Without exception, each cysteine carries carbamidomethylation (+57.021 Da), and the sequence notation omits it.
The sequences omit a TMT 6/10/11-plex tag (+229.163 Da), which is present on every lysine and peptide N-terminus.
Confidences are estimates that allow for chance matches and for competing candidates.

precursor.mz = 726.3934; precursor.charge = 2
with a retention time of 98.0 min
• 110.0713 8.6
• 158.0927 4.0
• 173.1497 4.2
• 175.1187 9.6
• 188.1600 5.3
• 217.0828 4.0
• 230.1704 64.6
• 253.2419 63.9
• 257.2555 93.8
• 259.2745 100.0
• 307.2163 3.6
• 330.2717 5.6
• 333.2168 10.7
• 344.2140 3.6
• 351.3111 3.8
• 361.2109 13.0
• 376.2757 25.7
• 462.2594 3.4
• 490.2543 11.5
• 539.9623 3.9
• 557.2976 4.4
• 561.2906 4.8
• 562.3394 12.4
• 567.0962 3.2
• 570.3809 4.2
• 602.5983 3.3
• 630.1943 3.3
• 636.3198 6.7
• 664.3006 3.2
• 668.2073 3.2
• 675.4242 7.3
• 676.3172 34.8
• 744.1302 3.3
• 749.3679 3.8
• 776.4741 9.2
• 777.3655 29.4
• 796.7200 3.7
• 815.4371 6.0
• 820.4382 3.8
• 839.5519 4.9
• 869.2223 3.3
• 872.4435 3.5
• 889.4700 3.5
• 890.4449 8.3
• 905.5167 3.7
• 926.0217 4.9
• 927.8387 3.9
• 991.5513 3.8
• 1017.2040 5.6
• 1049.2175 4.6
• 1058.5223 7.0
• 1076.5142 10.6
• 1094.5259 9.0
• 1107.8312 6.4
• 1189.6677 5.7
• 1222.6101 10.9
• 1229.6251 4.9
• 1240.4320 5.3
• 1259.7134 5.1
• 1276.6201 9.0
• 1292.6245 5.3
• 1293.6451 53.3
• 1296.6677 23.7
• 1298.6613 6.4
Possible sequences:
1) MEADTIADK, almost certain
PTMs: only the fixed ones
Molecular formula: C56[13C]8H108N12[15N]2O21S
Theoretical neutral mass: 1450.7743 Da
Error: -1.4 ppm
Matched intensity: 31%
Backbone bonds with an ion: 7 of 8
Protein match: Coiled-coil domain-containing protein 170 (MGAL_10B083858, A0A8B6BSQ3)
Position in protein: 576-584
Organism: Mytilus galloprovincialis
Order not shown by the fragments: A7-D8
Fragment matches:
y1	376.2757
y3	562.3394
y4	675.4242
y5	776.4741
b1	361.2109
b2	490.2543
b3	561.2906
b4	676.3172
b5	777.3655
b6	890.4449
b8	1076.5142
b6-H2O	872.4435
a1	333.2168
a2	462.2594
a5	749.3679
tag ion	230.1704

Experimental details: Material from Mytilus galloprovincialis was analysed. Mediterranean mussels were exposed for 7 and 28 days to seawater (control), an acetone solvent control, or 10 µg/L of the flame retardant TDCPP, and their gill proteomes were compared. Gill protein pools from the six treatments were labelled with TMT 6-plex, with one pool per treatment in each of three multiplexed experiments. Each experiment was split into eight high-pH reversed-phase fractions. Sample details: run type: fraction series; material: gills; mixed conditions: control, solvent control (acetone) and TDCPP 10 µg/L at 7 and 28 days; extract: high pH reversed-phase peptide fraction; fraction: fraction 2. The sample was digested using trypsin. MS used: LTQ Orbitrap Elite.